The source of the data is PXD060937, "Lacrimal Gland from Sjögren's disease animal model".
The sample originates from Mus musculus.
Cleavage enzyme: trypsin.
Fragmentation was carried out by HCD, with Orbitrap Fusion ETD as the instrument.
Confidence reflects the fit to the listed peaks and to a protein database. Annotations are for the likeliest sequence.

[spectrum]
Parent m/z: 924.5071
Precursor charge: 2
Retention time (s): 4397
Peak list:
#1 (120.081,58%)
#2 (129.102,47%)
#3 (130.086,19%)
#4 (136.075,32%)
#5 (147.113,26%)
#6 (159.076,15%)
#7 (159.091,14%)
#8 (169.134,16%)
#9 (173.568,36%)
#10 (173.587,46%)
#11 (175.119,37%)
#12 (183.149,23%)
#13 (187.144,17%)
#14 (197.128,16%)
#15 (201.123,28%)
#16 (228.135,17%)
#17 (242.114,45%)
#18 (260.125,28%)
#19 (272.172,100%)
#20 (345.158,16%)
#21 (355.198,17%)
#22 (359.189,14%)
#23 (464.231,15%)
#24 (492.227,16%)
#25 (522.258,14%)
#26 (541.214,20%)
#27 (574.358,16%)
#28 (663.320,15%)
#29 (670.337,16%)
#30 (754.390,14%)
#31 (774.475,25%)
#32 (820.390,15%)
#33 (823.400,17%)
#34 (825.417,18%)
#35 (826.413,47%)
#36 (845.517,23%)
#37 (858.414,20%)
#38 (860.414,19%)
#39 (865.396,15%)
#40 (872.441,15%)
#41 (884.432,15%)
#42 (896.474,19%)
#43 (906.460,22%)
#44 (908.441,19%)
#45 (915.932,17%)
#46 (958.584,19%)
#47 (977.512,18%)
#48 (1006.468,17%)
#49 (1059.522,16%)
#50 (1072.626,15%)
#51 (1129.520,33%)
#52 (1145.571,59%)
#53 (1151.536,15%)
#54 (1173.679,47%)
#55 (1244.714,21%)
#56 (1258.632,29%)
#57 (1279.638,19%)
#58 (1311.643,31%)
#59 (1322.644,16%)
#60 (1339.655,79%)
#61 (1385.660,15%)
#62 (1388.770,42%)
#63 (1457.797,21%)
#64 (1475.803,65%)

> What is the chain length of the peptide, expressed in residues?
The peptide is 20 residues long.

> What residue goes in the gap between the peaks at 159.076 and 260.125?
Peak-to-peak difference 101.049; matches threonine (T), residue mass 101.048.

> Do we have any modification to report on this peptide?
Negative.

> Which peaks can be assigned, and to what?
129.102 (y1-H2O), 130.086 (y1-NH3), 147.113 (y1), 159.076 (b2), 201.123 (y2-NH3), 242.114 (b3-H2O), 260.125 (b3), 355.198 (b4-H2O), 359.189 (TISG internal), 574.358 (y6), 774.475 (y8), 845.517 (y9), 958.584 (y10), 1072.626 (y11), 1173.679 (y12), 1244.714 (y13), 1388.770 (y15), 1457.797 (y16-H2O), 1475.803 (y16)

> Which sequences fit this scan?
#1 SATISGSATNLASLTAALAK - firm

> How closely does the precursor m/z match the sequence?
Calc. m/z 924.5073, error -0.2 ppm.

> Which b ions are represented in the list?
b2 and b3.

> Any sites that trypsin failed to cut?
No missed sites.

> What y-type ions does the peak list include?
y1, y6, y8, y9, y10, y11, y12, y13, y15 and y16.